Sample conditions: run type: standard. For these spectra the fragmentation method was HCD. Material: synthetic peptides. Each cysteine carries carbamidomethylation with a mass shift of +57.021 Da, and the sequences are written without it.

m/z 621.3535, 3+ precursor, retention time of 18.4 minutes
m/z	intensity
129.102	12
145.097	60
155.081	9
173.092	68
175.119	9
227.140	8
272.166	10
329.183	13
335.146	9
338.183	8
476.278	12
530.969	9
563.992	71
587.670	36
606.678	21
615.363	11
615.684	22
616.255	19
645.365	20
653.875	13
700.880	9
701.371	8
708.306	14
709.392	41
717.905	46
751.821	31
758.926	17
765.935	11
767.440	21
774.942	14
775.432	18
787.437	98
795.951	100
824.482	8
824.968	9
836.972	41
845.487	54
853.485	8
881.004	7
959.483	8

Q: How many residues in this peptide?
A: It has 17 residues.

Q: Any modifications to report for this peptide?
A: No, none.

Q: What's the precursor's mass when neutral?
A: 1861.039 Da, found by subtracting 1.00728 from the m/z and multiplying the difference by 3.

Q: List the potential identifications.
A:
1. TAVGVQAQRPLGQRQPR, 0.99

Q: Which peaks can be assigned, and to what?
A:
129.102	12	unassigned
145.097	60	a2
155.081	9	b2-H2O
173.092	68	b2
175.119	9	y1
227.140	8	unassigned
272.166	10	unassigned
329.183	13	b4
335.146	9	unassigned
338.183	8	unassigned
476.278	12	y8 2+
530.969	9	y14 3+
563.992	71	y15 3+
587.670	36	y16 3+
606.678	21	unassigned
615.363	11	unassigned
615.684	22	precursor-NH3 3+
616.255	19	unassigned
645.365	20	y11-NH3 2+
653.875	13	unassigned
700.880	9	unassigned
701.371	8	unassigned
708.306	14	unassigned
709.392	41	y12-NH3 2+
717.905	46	y12 2+
751.821	31	unassigned
758.926	17	y13-NH3 2+
765.935	11	unassigned
767.440	21	y13 2+
774.942	14	unassigned
775.432	18	unassigned
787.437	98	b15-NH3 2+
795.951	100	b15 2+
824.482	8	unassigned
824.968	9	unassigned
836.972	41	y15-NH3 2+
845.487	54	y15 2+
853.485	8	unassigned
881.004	7	y16 2+
959.483	8	unassigned